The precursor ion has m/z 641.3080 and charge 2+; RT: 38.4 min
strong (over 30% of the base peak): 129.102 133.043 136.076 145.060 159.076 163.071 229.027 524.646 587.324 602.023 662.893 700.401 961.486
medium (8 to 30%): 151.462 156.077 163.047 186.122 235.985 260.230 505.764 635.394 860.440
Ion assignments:
133.04 immonium C(cam)
145.06 y(2)-H2O+
163.07 y(2)+
587.32 b(6)+
700.40 b(7)+
860.44 b(8)+
961.49 b(9)+
Top hit: KSSGLNLC[+57.0215]TGTGS, 90%
PTMs: carbamidomethylation on C8 | Molecular formula: C50H88N16O21S | Calculated mass: 1280.6031 Da | Error: -1.3 ppm | Share of listed intensity explained: 33% | Backbone bonds with an ion: 5 of 12 | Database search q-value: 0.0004 | Protein match: NAD kinase 2, mitochondrial (NADK2, Q4G0N4) | Measured neutral mass: 1280.601 Da | Stretches of unproven order: K1-N6, G10-T11, G12-S13

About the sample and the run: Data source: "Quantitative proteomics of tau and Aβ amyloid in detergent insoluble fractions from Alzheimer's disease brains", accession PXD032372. Organism(s): Homo sapiens. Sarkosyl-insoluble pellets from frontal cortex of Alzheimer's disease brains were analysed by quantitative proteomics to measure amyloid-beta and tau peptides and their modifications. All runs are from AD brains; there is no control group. Recorded for this sample: material: frontal cortex; clinical group: Alzheimer's disease. Protease: Lys-N. Spectra from Orbitrap Eclipse, fragmentation method HCD.